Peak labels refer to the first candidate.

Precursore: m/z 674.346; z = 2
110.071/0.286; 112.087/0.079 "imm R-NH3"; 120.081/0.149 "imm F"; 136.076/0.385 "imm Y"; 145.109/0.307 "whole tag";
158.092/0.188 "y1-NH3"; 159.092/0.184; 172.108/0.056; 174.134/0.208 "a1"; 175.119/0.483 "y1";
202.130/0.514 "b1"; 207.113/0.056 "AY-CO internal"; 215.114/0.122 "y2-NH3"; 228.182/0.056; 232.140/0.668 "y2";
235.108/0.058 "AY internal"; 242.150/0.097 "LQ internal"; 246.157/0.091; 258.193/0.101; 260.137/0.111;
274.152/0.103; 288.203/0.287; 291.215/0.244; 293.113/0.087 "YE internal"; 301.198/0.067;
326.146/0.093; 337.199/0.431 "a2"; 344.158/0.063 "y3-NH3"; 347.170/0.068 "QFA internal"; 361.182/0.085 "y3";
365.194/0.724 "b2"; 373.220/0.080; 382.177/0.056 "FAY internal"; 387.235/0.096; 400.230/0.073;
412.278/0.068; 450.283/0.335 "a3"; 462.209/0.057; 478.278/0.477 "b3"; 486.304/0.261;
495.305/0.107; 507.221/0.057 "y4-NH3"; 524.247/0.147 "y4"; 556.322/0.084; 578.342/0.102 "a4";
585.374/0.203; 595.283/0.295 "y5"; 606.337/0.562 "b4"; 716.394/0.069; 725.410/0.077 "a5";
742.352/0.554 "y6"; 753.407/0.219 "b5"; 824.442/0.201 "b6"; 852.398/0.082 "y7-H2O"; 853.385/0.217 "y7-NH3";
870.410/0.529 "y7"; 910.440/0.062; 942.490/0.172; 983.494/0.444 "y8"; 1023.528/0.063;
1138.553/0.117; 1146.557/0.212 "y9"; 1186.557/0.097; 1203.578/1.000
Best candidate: [iTRAQ4plex]-GYLQFAYEGR (firm, 99%)
Calculated monoisotopic mass: 1346.6741 Da; Observed mass: 1346.677 Da; Residues the ladder does not order: none

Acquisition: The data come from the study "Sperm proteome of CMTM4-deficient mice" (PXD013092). Sample: Mus musculus. Pooled sperm proteins reduced with DTT, alkylated with iodoacetamide, trypsin digested overnight, iTRAQ labelled; analysed on a Q Exactive. Experimental condition: material: sperm; itraq mix: Cmtm4 knockout and wild type. Proteins were subjected to digestion with trypsin. The mass spectrometer was Q Exactive.